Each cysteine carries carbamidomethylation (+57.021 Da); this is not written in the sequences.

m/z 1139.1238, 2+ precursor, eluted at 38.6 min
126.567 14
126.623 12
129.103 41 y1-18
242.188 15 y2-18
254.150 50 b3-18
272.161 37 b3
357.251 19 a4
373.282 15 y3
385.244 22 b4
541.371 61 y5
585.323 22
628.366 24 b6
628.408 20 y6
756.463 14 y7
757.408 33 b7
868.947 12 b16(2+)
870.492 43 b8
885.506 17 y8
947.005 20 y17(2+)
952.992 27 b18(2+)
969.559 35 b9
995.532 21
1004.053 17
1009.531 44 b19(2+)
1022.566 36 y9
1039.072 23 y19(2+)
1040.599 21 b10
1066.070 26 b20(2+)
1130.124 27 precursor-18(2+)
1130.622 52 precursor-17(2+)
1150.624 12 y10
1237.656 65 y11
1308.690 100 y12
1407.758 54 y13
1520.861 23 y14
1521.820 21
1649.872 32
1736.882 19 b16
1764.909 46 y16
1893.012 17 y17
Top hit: VTALKDELVASQHEQSPAIIK (secure)
PTMs: none; Chemical formula: C100H169N27O33; Precursor error: -2.0 ppm; Intensity explained: 89%; Backbone bonds with an ion: 18 of 20; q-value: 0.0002; Precursor neutral mass: 2276.233 Da

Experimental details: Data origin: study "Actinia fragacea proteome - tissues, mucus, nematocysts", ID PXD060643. Biological source: Actinia fragacea. Experimental condition: extract: SDT buffer protein extract, trypsin digest. The digest was prepared with trypsin. Acquisition details: instrument Q Exactive HF, fragmentation HCD.